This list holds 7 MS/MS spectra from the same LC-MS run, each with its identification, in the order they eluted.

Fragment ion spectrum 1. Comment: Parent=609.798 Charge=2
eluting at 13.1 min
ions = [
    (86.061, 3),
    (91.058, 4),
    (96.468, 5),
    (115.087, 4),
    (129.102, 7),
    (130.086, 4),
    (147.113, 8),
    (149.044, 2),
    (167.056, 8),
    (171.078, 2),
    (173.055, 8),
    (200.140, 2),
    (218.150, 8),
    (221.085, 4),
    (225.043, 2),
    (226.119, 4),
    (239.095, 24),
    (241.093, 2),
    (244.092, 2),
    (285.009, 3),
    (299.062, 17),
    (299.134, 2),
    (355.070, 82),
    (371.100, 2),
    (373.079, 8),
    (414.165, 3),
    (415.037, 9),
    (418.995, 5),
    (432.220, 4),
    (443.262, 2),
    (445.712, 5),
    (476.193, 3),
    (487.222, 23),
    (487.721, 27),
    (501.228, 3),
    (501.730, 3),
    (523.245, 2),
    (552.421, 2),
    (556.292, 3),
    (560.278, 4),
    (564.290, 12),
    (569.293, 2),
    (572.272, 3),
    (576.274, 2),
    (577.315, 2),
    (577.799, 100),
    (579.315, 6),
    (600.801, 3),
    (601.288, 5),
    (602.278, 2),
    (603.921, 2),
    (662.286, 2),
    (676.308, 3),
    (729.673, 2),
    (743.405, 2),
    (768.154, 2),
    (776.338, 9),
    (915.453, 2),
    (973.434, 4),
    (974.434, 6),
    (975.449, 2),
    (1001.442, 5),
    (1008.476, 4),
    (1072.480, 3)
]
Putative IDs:
  M(ox)RGDVSGGPQAK | 0.90
Theoretical neutral mass: 1217.5823 Da
Peak annotations: 147.11 = y_1 | 218.15 = y_2 | 443.26 = y_4 | 743.41 = y_8 | 915.45 = y_10 | 476.19 = b_4 | 662.29 = b_6 | 776.34 = b_8 | 1001.44 = b_10 | 501.23 = b_10++ | 1072.48 = b_11 | 129.10 = y_1-H2O | 130.09 = y_1-NH3 | 200.14 = y_2-H2O | 577.80 = parent-CH4SO++ | 601.29 = parent-NH3++ | 501.73 = b_10++ isotope

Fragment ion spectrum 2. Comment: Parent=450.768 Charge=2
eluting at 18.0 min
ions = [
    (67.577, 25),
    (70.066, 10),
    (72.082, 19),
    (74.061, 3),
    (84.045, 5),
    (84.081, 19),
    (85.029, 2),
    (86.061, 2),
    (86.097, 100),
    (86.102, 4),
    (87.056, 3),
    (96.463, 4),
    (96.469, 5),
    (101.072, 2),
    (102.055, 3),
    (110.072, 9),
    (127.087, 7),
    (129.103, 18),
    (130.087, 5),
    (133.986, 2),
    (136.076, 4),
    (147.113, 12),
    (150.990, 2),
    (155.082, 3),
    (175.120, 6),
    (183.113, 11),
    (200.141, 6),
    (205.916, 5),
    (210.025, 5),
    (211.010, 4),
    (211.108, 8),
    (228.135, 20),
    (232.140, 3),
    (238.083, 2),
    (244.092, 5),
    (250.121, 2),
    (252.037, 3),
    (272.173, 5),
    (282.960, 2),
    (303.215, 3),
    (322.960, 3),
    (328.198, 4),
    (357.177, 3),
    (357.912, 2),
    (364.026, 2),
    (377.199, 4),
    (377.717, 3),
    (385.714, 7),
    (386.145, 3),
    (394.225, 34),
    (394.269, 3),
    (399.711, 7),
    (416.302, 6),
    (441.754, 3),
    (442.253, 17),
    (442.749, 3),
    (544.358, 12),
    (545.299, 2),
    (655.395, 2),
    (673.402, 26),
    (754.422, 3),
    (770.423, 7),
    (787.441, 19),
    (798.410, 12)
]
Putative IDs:
  LNEQLRK | 0.99
Theoretical neutral mass: 899.5189 Da
Peak annotations: 147.11 = y_1 | 303.22 = y_2 | 416.30 = y_3 | 544.36 = y_4 | 673.40 = y_5 | 787.44 = y_6 | 394.23 = y_6++ | 228.14 = b_2 | 357.18 = b_3 | 754.42 = b_6 | 377.72 = b_6++ | 129.10 = y_1-H2O | 130.09 = y_1-NH3 | 655.40 = y_5-H2O | 328.20 = y_5-H2O++ | 770.42 = y_6-NH3 | 385.71 = y_6-NH3++ | 211.11 = b_2-NH3 | 200.14 = a_2 | 442.25 = parent-NH3++ | 244.09 = internal NE | 84.05 = immonium E-H2O | 84.08 = immonium K-NH3 | 86.10 = immonium L/I | 87.06 = immonium N | 101.07 = immonium Q | 102.06 = immonium E

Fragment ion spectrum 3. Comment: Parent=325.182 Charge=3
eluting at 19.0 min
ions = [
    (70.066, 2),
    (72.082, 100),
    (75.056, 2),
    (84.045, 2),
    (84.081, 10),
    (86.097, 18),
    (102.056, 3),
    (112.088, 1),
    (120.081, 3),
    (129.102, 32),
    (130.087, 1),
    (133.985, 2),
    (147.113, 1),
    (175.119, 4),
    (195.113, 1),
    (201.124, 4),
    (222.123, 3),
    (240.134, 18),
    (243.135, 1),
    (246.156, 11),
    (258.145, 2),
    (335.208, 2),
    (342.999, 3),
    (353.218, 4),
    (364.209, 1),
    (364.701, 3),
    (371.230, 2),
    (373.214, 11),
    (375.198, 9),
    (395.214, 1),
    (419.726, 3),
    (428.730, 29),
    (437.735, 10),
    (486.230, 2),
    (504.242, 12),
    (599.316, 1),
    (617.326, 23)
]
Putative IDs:
  VEKLEEAR | 0.99
Theoretical neutral mass: 972.5240 Da
Peak annotations: 175.12 = y_1 | 246.16 = y_2 | 375.20 = y_3 | 504.24 = y_4 | 617.33 = y_5 | 373.21 = y_6++ | 437.74 = y_7++ | 486.23 = y_4-H2O | 599.32 = y_5-H2O | 364.21 = y_6-H2O++ | 428.73 = y_7-H2O++ | 201.12 = a_2 | 240.13 = internal EK-H2O | 243.14 = internal LE | 258.15 = internal EK | 353.22 = internal EKL-H2O | 371.23 = internal EKL | 72.08 = immonium V | 84.05 = immonium E-H2O | 84.08 = immonium K-NH3 | 86.10 = immonium L/I | 102.06 = immonium E | 112.09 = immonium R-NH3

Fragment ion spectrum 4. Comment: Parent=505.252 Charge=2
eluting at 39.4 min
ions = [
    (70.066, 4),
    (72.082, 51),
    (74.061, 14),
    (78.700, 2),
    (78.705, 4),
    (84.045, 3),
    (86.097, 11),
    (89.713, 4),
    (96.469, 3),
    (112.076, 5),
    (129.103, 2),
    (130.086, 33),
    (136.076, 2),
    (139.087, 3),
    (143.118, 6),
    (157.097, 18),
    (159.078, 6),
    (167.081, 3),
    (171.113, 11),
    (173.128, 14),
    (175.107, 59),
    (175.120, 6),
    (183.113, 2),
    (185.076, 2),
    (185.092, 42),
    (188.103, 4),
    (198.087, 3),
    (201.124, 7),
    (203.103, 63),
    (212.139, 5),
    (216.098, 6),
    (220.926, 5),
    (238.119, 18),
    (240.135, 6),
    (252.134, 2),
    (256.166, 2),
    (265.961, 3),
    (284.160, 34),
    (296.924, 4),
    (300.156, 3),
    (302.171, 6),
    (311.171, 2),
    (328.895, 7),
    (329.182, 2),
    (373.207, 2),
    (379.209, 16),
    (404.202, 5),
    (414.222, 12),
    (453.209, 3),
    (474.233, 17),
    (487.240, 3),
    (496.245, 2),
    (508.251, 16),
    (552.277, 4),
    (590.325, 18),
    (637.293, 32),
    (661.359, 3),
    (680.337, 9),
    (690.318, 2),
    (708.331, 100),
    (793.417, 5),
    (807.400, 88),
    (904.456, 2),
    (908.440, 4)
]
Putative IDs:
  TTVAEEGFR | 0.99
Theoretical neutral mass: 1008.4876 Da
Peak annotations: 175.12 = y_1 | 379.21 = y_3 | 508.25 = y_4 | 637.29 = y_5 | 708.33 = y_6 | 807.40 = y_7 | 404.20 = y_7++ | 908.44 = y_8 | 203.10 = b_2 | 302.17 = b_3 | 373.21 = b_4 | 690.32 = y_6-H2O | 185.09 = b_2-H2O | 284.16 = b_3-H2O | 74.06 = a_1 | 175.11 = a_2 | 496.25 = parent-H2O++ | 143.12 = internal VA-CO | 171.11 = internal VA | 173.13 = internal TV-CO | 183.11 = internal TV-H2O | 201.12 = internal TV | 300.16 = internal VAE | 72.08 = immonium V | 84.05 = immonium E-H2O

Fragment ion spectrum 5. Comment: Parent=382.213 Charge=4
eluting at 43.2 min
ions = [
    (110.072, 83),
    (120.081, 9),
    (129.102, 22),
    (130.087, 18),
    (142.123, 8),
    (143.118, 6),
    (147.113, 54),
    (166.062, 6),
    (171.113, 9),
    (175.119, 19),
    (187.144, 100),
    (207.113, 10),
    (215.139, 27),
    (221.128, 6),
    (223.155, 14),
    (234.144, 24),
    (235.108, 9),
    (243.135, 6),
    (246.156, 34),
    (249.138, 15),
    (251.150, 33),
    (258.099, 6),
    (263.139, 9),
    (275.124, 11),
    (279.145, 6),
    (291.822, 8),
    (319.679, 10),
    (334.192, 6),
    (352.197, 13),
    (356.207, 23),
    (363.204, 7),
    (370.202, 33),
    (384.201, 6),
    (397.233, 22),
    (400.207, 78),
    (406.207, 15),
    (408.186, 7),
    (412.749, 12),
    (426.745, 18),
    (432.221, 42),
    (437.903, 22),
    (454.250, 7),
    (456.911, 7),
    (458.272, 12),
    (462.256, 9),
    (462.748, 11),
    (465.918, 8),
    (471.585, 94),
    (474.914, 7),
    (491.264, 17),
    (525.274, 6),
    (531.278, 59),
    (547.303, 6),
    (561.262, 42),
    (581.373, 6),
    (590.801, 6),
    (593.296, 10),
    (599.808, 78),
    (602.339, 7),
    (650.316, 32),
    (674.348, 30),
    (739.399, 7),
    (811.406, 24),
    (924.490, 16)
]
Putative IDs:
  ITLHHLHLEGEAR | 0.99
Theoretical neutral mass: 1524.8161 Da
Peak annotations: 175.12 = y_1 | 246.16 = y_2 | 432.22 = y_4 | 561.26 = y_5 | 674.35 = y_6 | 811.41 = y_7 | 406.21 = y_7++ | 924.49 = y_8 | 462.75 = y_8++ | 531.28 = y_9++ | 599.81 = y_10++ | 400.21 = y_10+++ | 437.90 = y_11+++ | 471.59 = y_12+++ | 215.14 = b_2 | 602.34 = b_5 | 426.75 = b_7++ | 590.80 = y_10-H2O++ | 187.14 = a_2 | 223.16 = internal LH-CO | 243.14 = internal LE | 251.15 = internal LH | 275.12 = internal HH | 352.20 = internal TLH | 110.07 = immonium H

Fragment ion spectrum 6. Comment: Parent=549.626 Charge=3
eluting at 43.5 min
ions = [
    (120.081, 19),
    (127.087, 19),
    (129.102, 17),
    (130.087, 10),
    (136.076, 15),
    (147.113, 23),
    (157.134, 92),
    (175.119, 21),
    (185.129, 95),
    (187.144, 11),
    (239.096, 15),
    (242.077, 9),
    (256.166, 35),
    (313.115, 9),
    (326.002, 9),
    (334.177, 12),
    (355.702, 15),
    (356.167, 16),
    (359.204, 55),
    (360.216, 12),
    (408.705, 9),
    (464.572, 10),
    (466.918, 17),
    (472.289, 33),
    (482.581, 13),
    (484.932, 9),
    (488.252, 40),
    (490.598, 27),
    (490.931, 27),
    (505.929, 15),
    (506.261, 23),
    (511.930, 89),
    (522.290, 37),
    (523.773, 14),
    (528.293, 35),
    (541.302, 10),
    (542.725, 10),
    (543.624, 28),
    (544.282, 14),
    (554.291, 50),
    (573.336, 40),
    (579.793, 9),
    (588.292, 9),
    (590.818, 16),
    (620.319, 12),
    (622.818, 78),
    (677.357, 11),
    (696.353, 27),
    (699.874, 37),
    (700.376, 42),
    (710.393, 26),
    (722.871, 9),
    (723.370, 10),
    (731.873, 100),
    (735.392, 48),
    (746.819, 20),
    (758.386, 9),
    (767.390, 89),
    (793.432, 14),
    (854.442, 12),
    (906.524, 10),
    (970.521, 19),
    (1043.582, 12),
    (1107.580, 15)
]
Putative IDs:
  IAAFHHLM(ox)HTLPSR | 0.99
Theoretical neutral mass: 1645.8511 Da
Peak annotations: 175.12 = y_1 | 359.20 = y_3 | 472.29 = y_4 | 573.34 = y_5 | 710.39 = y_6 | 355.70 = y_6++ | 970.52 = y_8 | 1107.58 = y_9 | 554.29 = y_9++ | 622.82 = y_10++ | 696.35 = y_11++ | 464.57 = y_11+++ | 731.87 = y_12++ | 488.25 = y_12+++ | 767.39 = y_13++ | 511.93 = y_13+++ | 185.13 = b_2 | 256.17 = b_3 | 677.36 = b_6 | 588.29 = b_10++ | 793.43 = y_7-CH4SO | 522.29 = y_9-CH4SO++ | 590.82 = y_10-CH4SO++ | 699.87 = y_12-CH4SO++ | 722.87 = y_12-H2O++ | 735.39 = y_13-CH4SO++ | 758.39 = y_13-H2O++ | 157.13 = a_2 | 528.29 = parent-CH4SO+++ | 543.62 = parent-H2O+++ | 120.08 = immonium F | 700.38 = y_12-CH4SO++ isotope | 723.37 = y_12-H2O++ isotope

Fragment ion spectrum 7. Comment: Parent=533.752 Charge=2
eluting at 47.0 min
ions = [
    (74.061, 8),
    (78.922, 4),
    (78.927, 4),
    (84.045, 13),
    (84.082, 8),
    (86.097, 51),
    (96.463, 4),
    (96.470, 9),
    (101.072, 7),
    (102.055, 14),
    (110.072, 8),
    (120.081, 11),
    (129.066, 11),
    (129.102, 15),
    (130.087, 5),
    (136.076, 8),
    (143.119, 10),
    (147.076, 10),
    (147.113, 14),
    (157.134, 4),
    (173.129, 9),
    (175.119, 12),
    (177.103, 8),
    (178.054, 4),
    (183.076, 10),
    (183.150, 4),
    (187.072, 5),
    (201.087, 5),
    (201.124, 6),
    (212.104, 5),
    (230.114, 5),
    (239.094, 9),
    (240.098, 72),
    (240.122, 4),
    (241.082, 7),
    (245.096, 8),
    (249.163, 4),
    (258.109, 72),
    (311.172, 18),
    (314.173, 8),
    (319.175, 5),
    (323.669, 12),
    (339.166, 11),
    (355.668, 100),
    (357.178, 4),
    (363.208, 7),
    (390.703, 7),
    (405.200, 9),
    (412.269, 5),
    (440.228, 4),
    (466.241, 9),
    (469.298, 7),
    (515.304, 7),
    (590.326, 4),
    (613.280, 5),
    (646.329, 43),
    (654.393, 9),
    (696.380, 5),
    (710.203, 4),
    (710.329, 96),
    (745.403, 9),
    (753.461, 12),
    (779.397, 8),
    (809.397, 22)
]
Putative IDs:
  EQVPM(ox)FGSR | 0.99
Theoretical neutral mass: 1065.4913 Da
Peak annotations: 175.12 = y_1 | 319.18 = y_3 | 466.24 = y_4 | 613.28 = y_5 | 710.33 = y_6 | 355.67 = y_6++ | 809.40 = y_7 | 405.20 = y_7++ | 258.11 = b_2 | 357.18 = b_3 | 646.33 = y_6-CH4SO | 323.67 = y_6-CH4SO++ | 745.40 = y_7-CH4SO | 240.10 = b_2-H2O | 241.08 = b_2-NH3 | 339.17 = b_3-H2O | 102.06 = a_1 | 230.11 = a_2 | 245.10 = internal PM(ox) | 84.05 = immonium E-H2O | 101.07 = immonium Q | 120.08 = immonium F

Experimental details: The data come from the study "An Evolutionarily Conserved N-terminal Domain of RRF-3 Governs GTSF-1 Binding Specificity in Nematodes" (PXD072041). The study's record names Caenorhabditis briggsae and Pristionchus pacificus. Recorded for this sample: material: whole animals (gravid adults); genotype: wild type; treatment: IgG control (rabbit IgG); time: adult; extract: immunoprecipitation. Proteolysis was carried out with trypsin. The instrument was Q Exactive Plus, and the fragmentation method was HCD.